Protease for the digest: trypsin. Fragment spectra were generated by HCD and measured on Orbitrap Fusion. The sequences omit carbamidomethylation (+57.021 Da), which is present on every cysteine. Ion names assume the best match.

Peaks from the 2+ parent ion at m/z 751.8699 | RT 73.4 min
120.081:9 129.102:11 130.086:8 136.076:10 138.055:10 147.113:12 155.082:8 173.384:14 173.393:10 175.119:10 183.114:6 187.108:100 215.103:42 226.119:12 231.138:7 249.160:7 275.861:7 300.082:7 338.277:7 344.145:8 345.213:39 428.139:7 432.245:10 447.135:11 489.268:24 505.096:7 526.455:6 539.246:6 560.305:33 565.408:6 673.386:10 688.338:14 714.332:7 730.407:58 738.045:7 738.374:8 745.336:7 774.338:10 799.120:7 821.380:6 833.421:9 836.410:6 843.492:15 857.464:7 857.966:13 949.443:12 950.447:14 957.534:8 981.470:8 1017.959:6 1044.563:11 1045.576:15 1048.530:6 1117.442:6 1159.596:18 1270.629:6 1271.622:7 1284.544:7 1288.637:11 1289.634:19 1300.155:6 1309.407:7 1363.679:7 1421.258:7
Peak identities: y1 at 147.113, y3 at 345.213, y4 at 432.245, y5 at 489.268, y6 at 560.305, y7 at 673.386, y8 at 730.407, y9 at 843.492, y10 at 957.534, y11 at 1044.563, y12 at 1159.596, y13 at 1288.637, b2 at 215.103, b3 at 344.145, y1-18 at 129.102, y1-17 at 130.086, y13-18 at 1270.629, y13-17 at 1271.622, a2 at 187.108
Ranked matches:
* DVEDSNLGLAGSPTK: very strong, 99%
Calculated mass: 1501.7260 Da
Mass error: -0.5 ppm
Share of listed intensity explained: 53%
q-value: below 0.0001
Residues whose order the peaks leave open: D1-V2, P13-T14